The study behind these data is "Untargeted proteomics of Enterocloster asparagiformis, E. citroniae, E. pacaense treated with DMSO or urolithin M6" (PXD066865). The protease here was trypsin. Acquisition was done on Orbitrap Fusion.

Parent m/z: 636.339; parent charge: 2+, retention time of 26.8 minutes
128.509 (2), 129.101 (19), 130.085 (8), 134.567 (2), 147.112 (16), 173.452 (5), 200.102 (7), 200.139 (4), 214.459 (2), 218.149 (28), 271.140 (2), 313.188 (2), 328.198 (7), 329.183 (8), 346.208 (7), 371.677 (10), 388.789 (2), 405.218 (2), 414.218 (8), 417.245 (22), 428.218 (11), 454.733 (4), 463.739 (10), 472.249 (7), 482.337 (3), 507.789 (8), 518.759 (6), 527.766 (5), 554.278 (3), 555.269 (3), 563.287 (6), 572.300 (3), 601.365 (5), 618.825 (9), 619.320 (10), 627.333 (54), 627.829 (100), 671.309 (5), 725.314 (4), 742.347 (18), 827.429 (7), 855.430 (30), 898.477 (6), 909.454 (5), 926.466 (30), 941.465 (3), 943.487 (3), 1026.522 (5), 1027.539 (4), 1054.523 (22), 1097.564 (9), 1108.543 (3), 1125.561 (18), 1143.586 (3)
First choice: QEREQAIAQAK
Probability: 99%
Formula: C52H90N18O19
Theoretical neutral mass: 1270.6630 Da
Matched intensity: 85%
Cleavages seen: 7 of 10
Protein: Tryptophanase (ABID13_005285, A0A3E2VBV3)
Protein positions: 24-34
Species: Enterocloster citroniae
Neutral mass: 1270.663 Da
Order taken from the database: Q1-E2, R3-Q5
Peak assignments:
128.509 2 ?
129.101 19 y1-H2O
130.085 8 y1-NH3
134.567 2 ?
147.112 16 y1
173.452 5 ?
200.102 7 QA internal
200.139 4 y2-H2O
214.459 2 ?
218.149 28 y2
271.140 2 AQA internal
313.188 2 QAI internal
328.198 7 y3-H2O
329.183 8 y3-NH3
346.208 7 y3
371.677 10 b6++
388.789 2 ?
405.218 2 ?
414.218 8 ?
417.245 22 y4
428.218 11 b7++
454.733 4 b8-H2O++
463.739 10 b8++
472.249 7 ?
482.337 3 ?
507.789 8 y9++
518.759 6 b9-H2O++
527.766 5 b9++
554.278 3 b10-H2O++
555.269 3 ?
563.287 6 b10++
572.300 3 ?
601.365 5 y6
618.825 9 ?
619.320 10 ?
627.333 54 p-H2O++
627.829 100 p-NH3++
671.309 5 b5
725.314 4 b6-NH3
742.347 18 b6
827.429 7 ?
855.430 30 b7
898.477 6 a8
909.454 5 ?
926.466 30 b8
941.465 3 ?
943.487 3 ?
1026.522 5 ?
1027.539 4 ?
1054.523 22 b9
1097.564 9 a10
1108.543 3 b10-NH3
1125.561 18 b10
1143.586 3 ?